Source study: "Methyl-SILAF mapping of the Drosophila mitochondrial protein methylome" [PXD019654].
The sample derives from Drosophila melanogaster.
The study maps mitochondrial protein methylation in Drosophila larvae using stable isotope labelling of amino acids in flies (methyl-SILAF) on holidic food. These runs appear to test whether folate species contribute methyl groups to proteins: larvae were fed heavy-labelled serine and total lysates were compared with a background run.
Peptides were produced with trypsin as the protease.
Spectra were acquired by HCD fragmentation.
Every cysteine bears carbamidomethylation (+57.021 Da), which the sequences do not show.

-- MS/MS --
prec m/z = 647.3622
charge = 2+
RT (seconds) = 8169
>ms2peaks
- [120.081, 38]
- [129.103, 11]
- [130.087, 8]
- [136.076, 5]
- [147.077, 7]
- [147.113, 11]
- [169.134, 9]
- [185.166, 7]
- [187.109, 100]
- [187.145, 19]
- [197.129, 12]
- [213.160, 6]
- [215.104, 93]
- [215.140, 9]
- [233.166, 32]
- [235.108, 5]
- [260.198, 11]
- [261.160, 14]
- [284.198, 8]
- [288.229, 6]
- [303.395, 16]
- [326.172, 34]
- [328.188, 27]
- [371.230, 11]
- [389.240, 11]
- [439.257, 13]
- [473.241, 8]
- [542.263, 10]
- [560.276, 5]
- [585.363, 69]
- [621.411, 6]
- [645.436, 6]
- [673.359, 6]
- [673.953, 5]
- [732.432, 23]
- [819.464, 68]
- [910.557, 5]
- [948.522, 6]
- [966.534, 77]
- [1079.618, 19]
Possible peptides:
#1 DVIFSFPVEIK (prob. 0.99)
Mods: none; Monoisotopic mass: 1292.7016 Da; Mass error: +6.3 ppm; Intensity explained: 87%; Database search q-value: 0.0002; Precursor neutral mass: 1292.710 Da; Order taken from the database: D1-V2, P7-V8
Annotated peaks: 120.081 [imm F]; 129.103 [y1-H2O]; 130.087 [y1-NH3]; 147.113 [y1]; 169.134 [internal PV-CO]; 185.166 [internal VI-CO]; 187.109 [a2]; 197.129 [internal PV]; 213.160 [internal VI]; 215.104 [b2]; 233.166 [internal IF-CO]; 235.108 [internal FS]; 260.198 [y2]; 261.160 [internal IF]; 326.172 [internal PVE]; 328.188 [b3]; 371.230 [y3-H2O]; 389.240 [y3]; 439.257 [internal PVEI]; 473.241 [internal FPVE]; 585.363 [y5]; 732.432 [y6]; 819.464 [y7]; 948.522 [y8-H2O]; 966.534 [y8]; 1079.618 [y9]